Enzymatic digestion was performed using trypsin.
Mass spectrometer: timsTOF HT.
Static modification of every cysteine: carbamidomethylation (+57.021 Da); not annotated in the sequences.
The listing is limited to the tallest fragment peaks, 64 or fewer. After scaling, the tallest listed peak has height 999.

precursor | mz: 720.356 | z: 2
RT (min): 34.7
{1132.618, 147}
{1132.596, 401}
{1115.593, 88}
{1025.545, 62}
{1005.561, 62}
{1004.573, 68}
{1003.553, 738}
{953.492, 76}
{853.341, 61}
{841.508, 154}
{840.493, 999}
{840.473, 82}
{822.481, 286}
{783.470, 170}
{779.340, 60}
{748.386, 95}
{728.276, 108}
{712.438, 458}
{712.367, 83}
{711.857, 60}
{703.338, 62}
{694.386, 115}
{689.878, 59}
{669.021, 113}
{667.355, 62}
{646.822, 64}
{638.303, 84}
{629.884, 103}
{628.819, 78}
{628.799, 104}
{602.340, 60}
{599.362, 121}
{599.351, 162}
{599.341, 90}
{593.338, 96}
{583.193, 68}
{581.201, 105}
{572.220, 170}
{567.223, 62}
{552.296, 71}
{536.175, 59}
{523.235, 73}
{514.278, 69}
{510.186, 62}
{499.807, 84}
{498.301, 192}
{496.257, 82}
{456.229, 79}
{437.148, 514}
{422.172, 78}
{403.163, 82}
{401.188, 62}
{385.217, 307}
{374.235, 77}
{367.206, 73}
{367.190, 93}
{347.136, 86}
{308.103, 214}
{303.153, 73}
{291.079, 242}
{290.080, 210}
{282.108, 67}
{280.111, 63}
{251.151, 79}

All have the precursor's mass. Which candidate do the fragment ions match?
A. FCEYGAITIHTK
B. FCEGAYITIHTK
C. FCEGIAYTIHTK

Option A: FCEYGAITIHTK. b and y ions matched to peaks: 12 for A, 10 for B and 8 for C.

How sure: firm
What each peak is:
840.49  y8+
1003.55  y9+
437.15  b3+
712.44  y6+
1132.60  y10+
385.22  y3+
822.48  y8-H2O+
308.10  b2+
290.08  int(CE)
498.30  y4+
783.47  y7+
599.35  y5+
728.28  b6+
638.30  b11-H2O++
251.15  int(IH)
367.21  y3-H2O+
646.82  y11++
280.11  a2+